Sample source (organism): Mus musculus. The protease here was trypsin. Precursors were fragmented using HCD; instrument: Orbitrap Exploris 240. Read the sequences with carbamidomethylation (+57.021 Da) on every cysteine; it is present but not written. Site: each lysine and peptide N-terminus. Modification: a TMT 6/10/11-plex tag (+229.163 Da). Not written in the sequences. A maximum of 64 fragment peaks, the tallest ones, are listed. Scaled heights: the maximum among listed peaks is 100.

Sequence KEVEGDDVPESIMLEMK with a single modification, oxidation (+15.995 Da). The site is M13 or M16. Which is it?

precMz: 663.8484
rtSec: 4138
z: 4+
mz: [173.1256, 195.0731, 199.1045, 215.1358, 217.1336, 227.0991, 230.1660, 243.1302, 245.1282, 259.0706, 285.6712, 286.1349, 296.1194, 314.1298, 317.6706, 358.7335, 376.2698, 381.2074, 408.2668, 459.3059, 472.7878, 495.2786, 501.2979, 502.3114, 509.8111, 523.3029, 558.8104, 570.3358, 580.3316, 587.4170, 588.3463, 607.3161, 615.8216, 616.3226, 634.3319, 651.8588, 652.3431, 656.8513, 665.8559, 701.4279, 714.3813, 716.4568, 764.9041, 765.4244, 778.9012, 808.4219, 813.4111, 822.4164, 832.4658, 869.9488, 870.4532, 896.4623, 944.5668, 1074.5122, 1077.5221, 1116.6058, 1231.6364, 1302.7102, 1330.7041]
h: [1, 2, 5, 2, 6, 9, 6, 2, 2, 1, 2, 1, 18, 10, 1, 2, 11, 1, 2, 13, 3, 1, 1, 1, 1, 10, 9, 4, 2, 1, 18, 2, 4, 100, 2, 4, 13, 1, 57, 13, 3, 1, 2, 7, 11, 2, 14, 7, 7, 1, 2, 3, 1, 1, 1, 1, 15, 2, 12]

The site is M16: KEVEGDDVPESIMLEM(ox)K. The assignment to M16 agrees with y2 at 523.3029, y3 at 652.3431 and y4 at 765.4244, while the assignment to M13 does not.

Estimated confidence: 99%
Interpreted peaks:
internal-PE-CO	199.1045
internal-LE-CO	215.1358
internal-IM-CO	217.1336
internal-PE	227.0991
intact tag	230.1660
internal-LE	243.1302
internal-IM	245.1282
internal-VEG	286.1349
internal-PES-H2O	296.1194
internal-PES	314.1298
y3-H2O^2	317.6706
b2^2	358.7335
y1	376.2698
b3^2	408.2668
y2-CH4SO	459.3059
b4^2	472.7878
b5^2	501.2979
y2	523.3029
b6^2	558.8104
b1	587.4170
y3-CH4SO	588.3463
b7-H2O^2	607.3161
b7^2	616.3226
y3-H2O	634.3319
y3	652.3431
b8-H2O^2	656.8513
b8^2	665.8559
y4-CH4SO	701.4279
b9^2	714.3813
b2	716.4568
y4	765.4244
b10^2	778.9012
b11-H2O^2	813.4111
b11^2	822.4164
y5-CH4SO	832.4658
b12-H2O^2	869.9488
b12-NH3^2	870.4532
y5	896.4623
b4	944.5668
b6	1116.6058
b7	1231.6364
a8	1302.7102
b8	1330.7041